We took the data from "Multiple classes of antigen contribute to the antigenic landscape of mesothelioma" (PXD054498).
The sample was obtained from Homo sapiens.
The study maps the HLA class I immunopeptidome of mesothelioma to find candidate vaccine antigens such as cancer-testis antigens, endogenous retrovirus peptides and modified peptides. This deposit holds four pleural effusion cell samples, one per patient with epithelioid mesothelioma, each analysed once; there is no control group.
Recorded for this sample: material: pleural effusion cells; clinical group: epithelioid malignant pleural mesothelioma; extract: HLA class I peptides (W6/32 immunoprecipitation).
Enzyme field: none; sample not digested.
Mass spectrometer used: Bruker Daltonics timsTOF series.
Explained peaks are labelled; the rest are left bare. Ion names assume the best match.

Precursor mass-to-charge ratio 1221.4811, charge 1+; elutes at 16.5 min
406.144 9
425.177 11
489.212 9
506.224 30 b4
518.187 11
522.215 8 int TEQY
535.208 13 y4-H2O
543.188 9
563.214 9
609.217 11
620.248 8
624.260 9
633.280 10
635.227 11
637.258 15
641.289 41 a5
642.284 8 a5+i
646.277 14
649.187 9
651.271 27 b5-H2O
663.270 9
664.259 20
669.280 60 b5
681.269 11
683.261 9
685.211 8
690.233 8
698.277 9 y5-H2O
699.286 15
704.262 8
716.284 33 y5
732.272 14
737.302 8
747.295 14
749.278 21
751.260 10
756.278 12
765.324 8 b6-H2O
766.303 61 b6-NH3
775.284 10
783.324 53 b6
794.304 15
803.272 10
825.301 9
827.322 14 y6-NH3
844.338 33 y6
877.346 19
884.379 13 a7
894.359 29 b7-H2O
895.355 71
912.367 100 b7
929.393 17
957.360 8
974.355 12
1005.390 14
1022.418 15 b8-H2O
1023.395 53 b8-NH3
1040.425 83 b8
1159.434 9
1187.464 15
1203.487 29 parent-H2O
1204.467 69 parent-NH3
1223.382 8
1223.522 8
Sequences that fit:
- FTEQYNEQY, 0.90
Precursor mass error: -20.3 ppm; Share of listed intensity explained: 60%; Bonds covered: 6 of 8; Source protein: RNA-binding protein 4B (RBM4B, Q9BQ04); Location: 186-194; Taxon: Homo sapiens; Stretches of unproven order: F1-E3